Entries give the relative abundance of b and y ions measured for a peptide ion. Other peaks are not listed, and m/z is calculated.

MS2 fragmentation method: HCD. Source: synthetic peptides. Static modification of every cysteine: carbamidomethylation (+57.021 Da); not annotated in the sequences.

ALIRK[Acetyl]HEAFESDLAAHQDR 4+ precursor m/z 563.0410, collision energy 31
175.1190	22	y1
185.1284	7	b2
278.1353	28	y4^2
313.6539	13	y5^2
349.1725	6	y6^2
381.2427	26	b6^2
405.7145	17	y7^2
418.2045	22	y3
445.7640	50	b7^2
481.2825	37	b8^2
506.7440	17	y9^2
554.8167	7	b9^2
555.2634	31	y4
571.2653	16	y10^2
619.3380	29	b10^2
626.3005	43	y5
644.7994	17	y11^2
651.3171	5	y16^3
662.8541	12	b11^2
680.3180	19	y12^2
689.0118	18	y17^3
692.3483	4	b18^3
697.3376	22	y6
720.3675	100	b12^2
761.4781	14	b6
776.9095	26	b13^2
812.4281	13	b14^2
1012.4807	12	y9

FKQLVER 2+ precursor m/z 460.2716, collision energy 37
175.1190	50	y1
276.1707	14	b2
304.1616	9	y2
386.7374	8	y6^2
403.2299	18	y3
404.2292	13	b3
516.3140	56	y4
517.3133	11	b4
644.3726	100	y5
772.4676	10	y6

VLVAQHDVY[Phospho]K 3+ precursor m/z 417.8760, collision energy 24
147.1128	2	y1
213.1598	15	b2
371.1520	5	y5^2
390.1425	3	y2
435.1813	4	y6^2
470.6999	28	y7^2
489.2109	3	y3
520.2341	100	y8^2
576.7761	36	y9^2
604.2378	6	y4
741.2968	13	y5
869.3553	1	y6
940.3924	6	y7

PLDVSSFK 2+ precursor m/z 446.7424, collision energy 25
147.1128	11	y1
211.1441	30	b2
294.1812	7	y2
326.1711	15	b3
381.2133	5	y3
425.2395	5	b4
468.2453	12	y4
512.2715	1	b5
567.3137	15	y5
599.3035	2	b6
682.3406	100	y6
795.4247	54	y7

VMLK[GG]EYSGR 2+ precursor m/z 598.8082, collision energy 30
175.1190	8	y1
231.1162	50	b2
232.1404	8	y2
319.1725	18	y3
344.2002	4	b3
427.2118	23	y6^2
482.2358	36	y4
483.2417	5	b7^2
483.7538	74	y7^2
549.2740	35	y8^2
586.3381	6	b4
611.2784	80	y5
715.3807	3	b5
853.4163	84	y6
878.4440	2	b6
966.5003	100	y7
1097.5408	14	y8

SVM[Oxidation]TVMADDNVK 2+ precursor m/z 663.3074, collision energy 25
147.1128	8	y1
187.1077	19	b2
334.1431	17	b3
435.1908	8	b4
534.2592	15	b5
570.2572	74	y10^2
590.2780	8	y5
661.3151	41	y6
792.3557	100	y7
891.4241	20	y8
992.4717	29	y9
1139.5071	14	y10

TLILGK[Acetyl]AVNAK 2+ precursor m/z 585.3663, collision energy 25
147.1128	2	y1
215.1390	82	b2
218.1499	4	y2
328.2231	65	b3
332.1928	13	y3
365.2163	2	y7^2
421.7584	12	y8^2
431.2613	8	y4
441.3072	15	b4
478.3004	58	y9^2
498.3286	2	b5
502.2984	13	y5
534.8424	3	y10^2
668.4341	3	b6
672.4039	11	y6
729.4254	100	y7
739.4713	4	b7
838.5397	3	b8
842.5094	86	y8
955.5935	44	y9
1023.6197	2	b10

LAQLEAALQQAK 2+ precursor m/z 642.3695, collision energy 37
147.1128	44	y1
185.1284	55	b2
218.1499	25	y2
313.1870	100	b3
346.2085	42	y3
426.2711	8	b4
474.2671	44	y4
555.3137	5	b5
587.3511	51	y5
626.3508	11	b6
658.3882	53	y6
697.3879	3	b7
729.4254	70	y7
858.4680	65	y8
971.5520	41	y9
1099.6106	4	y10

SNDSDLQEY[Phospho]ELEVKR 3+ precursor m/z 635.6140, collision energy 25
175.1190	6	y1
202.0822	25	b2
303.2139	2	y2
317.1092	10	b3
402.2823	5	y3
508.7443	7	y7^2
531.3250	6	y4
573.2656	10	y8^2
637.2949	16	y9^2
644.4090	3	y5
693.8369	28	y10^2
751.3503	41	y11^2
773.4516	2	y6
794.8663	54	y12^2
852.3798	100	y13^2
909.4013	6	y14^2
1016.4813	7	y7
1145.5238	7	y8

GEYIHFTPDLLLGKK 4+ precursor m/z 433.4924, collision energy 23
147.1128	2	y1
187.0713	20	b2
223.1603	4	y4^2
279.7023	4	y5^2
332.2292	14	y3
336.2444	5	y6^2
350.1347	1	b3
423.5836	14	y11^3
442.2842	16	y8^2
445.3133	31	y4
461.2783	13	y12^3
492.8080	1	y9^2
515.6327	100	y13^3
530.7404	3	b9^2
558.3973	9	y5
558.6469	3	y14^3
566.3422	5	y10^2
587.2824	5	b10^2
634.8717	16	y11^2
671.4814	2	y6
786.5084	1	y7
848.3937	3	b7
883.5612	2	y8
1060.4734	5	b9